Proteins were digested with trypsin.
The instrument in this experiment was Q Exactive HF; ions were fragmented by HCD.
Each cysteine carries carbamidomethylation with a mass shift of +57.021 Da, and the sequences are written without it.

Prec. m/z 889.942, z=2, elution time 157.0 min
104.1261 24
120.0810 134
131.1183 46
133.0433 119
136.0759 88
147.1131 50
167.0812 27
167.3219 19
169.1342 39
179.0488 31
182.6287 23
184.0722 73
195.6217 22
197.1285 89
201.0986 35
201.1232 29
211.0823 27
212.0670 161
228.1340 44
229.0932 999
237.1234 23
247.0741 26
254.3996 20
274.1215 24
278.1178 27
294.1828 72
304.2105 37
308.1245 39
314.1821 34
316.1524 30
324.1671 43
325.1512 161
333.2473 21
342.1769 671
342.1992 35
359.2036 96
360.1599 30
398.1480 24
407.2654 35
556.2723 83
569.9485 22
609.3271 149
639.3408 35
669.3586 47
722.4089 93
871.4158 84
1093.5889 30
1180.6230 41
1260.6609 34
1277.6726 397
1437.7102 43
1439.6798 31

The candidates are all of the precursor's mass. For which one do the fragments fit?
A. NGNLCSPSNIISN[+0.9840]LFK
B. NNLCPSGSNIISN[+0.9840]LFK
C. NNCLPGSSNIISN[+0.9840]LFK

NNLCPSGSNIISN[+0.9840]LFK, option B.

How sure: good, 95%
Peak labels:
Imm-F	120.08
Imm-C(cam)	133.04
y1	147.11
a2	201.10
int IS	201.12
b2-H2O	211.08
b2-NH3	212.07
int NL	228.13
b2	229.09
int LC	274.12
y2	294.18
a3	314.18
int ISN[+0.9840]	316.15
b3-H2O	324.17
b3-NH3	325.15
b3	342.18
y3	407.27
int PSGSNI	556.27
y5	609.33
y12++	639.34
y6	722.41
y10	1093.59
y11	1180.62
y12	1277.67
y13	1437.71